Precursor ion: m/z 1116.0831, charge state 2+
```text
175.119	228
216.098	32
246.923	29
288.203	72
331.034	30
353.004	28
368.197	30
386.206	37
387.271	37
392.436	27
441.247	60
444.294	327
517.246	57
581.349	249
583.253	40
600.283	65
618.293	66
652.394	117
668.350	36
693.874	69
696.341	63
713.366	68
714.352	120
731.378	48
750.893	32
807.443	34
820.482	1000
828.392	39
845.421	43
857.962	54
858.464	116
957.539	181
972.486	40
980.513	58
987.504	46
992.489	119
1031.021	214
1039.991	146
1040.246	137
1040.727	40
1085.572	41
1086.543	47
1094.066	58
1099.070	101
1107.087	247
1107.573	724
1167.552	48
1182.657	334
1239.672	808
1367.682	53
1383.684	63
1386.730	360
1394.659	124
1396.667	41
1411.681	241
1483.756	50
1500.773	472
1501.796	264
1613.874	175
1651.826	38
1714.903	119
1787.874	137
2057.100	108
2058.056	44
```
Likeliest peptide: AVTNMTLNFGPQHPAAHGVLR [99%]
Share of listed intensity explained: 82%
Species: Mus musculus
Precursor neutral mass: 2230.152 Da
Annotated peaks: 175.119 -> y1 | 216.098 -> internal-TN | 288.203 -> y2 | 368.197 -> b4-H2O | 386.206 -> b4 | 387.271 -> y3 | 444.294 -> y4 | 517.246 -> b5 | 581.349 -> y5 | 600.283 -> b6-H2O | 618.293 -> b6 | 652.394 -> y6 | 693.874 -> y13++ | 713.366 -> b7-H2O | 714.352 -> b7-NH3 | 731.378 -> b7 | 750.893 -> y14++ | 807.443 -> y15++ | 820.482 -> y8 | 828.392 -> b8-NH3 | 845.421 -> b8 | 857.962 -> y16++ | 957.539 -> y9 | 972.486 -> b19++ | 980.513 -> y18++ | 992.489 -> b9 | 1031.021 -> y19++ | 1107.087 -> prec-H2O++ | 1107.573 -> prec-NH3++ | 1182.657 -> y11 | 1239.672 -> y12 | 1383.684 -> a13 | 1386.730 -> y13 | 1394.659 -> b13-NH3 | 1411.681 -> b13 | 1483.756 -> y14-NH3 | 1500.773 -> y14 | 1613.874 -> y15 | 1714.903 -> y16 | 1787.874 -> b17

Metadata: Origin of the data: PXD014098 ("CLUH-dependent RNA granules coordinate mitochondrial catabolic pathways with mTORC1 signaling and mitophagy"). Taxon: Mus musculus. Proteins extracted in 4% SDS, acetone precipitated, reduced/alkylated, LysC/trypsin digested, SDB-RPS StageTip desalted; Easy nLC 1000 with 50 cm C18 column, 240 min gradient, Q Exactive Plus DDA top10 HCD; MaxQuant LFQ. Sample conditions: material: primary hepatocytes; genotype: liver-specific Cluh knockout. Enzyme used for proteolysis: trypsin. Spectra were acquired by HCD fragmentation.